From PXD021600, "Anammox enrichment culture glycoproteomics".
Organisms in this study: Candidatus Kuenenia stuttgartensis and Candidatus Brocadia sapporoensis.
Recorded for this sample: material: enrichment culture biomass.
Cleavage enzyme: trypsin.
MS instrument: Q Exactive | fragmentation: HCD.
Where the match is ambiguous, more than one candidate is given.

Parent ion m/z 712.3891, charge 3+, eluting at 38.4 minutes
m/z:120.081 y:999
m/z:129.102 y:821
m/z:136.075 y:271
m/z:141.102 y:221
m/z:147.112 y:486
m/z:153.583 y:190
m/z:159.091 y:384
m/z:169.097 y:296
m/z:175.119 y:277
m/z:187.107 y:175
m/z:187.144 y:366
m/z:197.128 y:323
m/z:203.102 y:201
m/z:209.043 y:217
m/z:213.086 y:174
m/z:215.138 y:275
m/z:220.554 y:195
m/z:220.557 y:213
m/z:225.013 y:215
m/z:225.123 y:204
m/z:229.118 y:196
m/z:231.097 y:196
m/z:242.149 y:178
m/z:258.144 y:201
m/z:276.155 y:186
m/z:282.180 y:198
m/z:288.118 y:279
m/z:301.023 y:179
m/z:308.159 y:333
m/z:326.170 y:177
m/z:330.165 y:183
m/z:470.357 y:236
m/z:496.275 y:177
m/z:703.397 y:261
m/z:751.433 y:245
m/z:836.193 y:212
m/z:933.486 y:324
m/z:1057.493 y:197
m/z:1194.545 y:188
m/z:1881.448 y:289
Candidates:
- LTDFIVSEAIITEIQSVEK (90%)
Monoisotopic mass: 2134.1409 Da | Precursor error: +2.1 ppm | Intensity explained: 43% | Backbone bonds with an ion: 6 of 18 | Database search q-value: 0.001 | Measured neutral mass: 2134.145 Da | Residues the ladder does not order: L1-T2, F4-I11, T12-E13, I14-V17
Peak labels: 120.081 immonium F; 129.102 y1-H2O; 147.112 y1; 187.144 a2; 197.128 b2-H2O; 215.138 b2; 258.144 y2-H2O; 276.155 y2; 288.118 internal SEA; 330.165 b3; 703.397 y6; 933.486 y8